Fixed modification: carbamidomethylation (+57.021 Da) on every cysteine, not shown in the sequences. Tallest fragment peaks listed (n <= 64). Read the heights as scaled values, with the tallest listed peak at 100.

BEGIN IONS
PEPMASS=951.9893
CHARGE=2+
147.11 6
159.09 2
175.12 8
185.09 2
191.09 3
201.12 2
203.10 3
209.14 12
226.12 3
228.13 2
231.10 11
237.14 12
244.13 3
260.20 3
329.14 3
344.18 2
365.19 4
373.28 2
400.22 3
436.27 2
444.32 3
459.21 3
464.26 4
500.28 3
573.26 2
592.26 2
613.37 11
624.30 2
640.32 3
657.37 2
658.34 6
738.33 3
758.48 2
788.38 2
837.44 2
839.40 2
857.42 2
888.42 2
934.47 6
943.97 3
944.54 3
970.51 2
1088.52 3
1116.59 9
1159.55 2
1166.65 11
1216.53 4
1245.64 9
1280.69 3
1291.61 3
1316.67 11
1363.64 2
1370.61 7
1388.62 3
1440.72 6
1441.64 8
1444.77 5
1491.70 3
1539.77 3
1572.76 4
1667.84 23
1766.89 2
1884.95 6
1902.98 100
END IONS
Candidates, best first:
1. TELDKAEGDADAATAALIK (confidence 99%)
Molecular formula: C80H135N21O32; Precursor mass error: +3.1 ppm; Matched intensity: 31%; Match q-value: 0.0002; Measured neutral mass: 1901.964 Da; Residues the ladder does not order: T1-E2, G8-D9, A10-D11, A13-T14
Identified fragments:
* 147.11 = y(1)
* 203.10 = a(2)
* 226.12 = int. AAT-H2O
* 231.10 = b(2)
* 244.13 = int. AAT
* 260.20 = y(2)
* 329.14 = int. ADAA
* 344.18 = b(3)
* 373.28 = y(3)
* 444.32 = y(4)
* 459.21 = b(4)
* 464.26 = y(10)-NH3^2
* 573.26 = b(11)^2
* 640.32 = b(6)-H2O
* 658.34 = b(6)
* 758.48 = y(8)
* 944.54 = y(10)
* 1116.59 = y(12)
* 1216.53 = b(12)
* 1245.64 = y(13)
* 1316.67 = y(14)
* 1370.61 = b(14)-H2O
* 1388.62 = b(14)
* 1441.64 = b(15)-H2O
* 1444.77 = y(15)

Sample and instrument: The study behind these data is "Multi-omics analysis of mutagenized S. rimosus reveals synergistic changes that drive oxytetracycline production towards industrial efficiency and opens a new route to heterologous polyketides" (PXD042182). Source species: Streptomyces rimosus subsp. rimosus. Recorded for this sample: material: cells. Cleavage enzyme: trypsin. These spectra were measured on Q Exactive HF. Multiply charged fragments may be listed at their singly charged m/z, since the data were charge-deconvoluted.